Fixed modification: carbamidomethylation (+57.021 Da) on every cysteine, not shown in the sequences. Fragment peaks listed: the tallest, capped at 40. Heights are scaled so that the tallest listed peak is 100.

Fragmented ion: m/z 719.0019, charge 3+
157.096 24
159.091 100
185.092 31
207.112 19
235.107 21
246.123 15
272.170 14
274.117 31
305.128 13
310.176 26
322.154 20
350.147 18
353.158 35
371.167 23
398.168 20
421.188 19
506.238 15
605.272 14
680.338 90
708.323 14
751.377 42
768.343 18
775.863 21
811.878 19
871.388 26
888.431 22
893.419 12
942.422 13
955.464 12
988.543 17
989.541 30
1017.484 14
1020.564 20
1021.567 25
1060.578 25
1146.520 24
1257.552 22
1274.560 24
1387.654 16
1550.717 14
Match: PSWYAYIQEEHAPSWYK, almost certain
Modified residues: none; Formula: C104H135N23O28; Precursor mass error: -0.4 ppm; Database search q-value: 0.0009; Neutral mass: 2153.984 Da; Order taken from the database: P1-S2, Y4-A5, P13-W15, Y16-K17
Fragment ions:
mz,ion
159.091,imm W
680.338,y5
751.377,y6
353.158,b3-H2O
274.117,internal SW
185.092,b2
310.176,y2
1146.520,y9
157.096,a2
1274.560,y10
371.167,b3
888.431,y7
1257.552,y10-NH3
235.107,internal YA
775.863,y12++
322.154,internal WY-CO
398.168,internal YAY
207.112,internal YA-CO
421.188,internal WYA
350.147,internal WY
768.343,b6
1387.654,y11
246.123,internal SW-CO
1550.717,y12
605.272,b5
1017.484,y8

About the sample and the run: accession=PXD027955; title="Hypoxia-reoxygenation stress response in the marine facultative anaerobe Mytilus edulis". The sample under study is from Mytilus edulis. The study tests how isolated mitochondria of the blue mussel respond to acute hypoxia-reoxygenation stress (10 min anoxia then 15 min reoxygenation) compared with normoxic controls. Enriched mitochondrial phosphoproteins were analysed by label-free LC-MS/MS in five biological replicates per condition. Digestion of the proteins employed trypsin. Spectra were acquired on Q Exactive.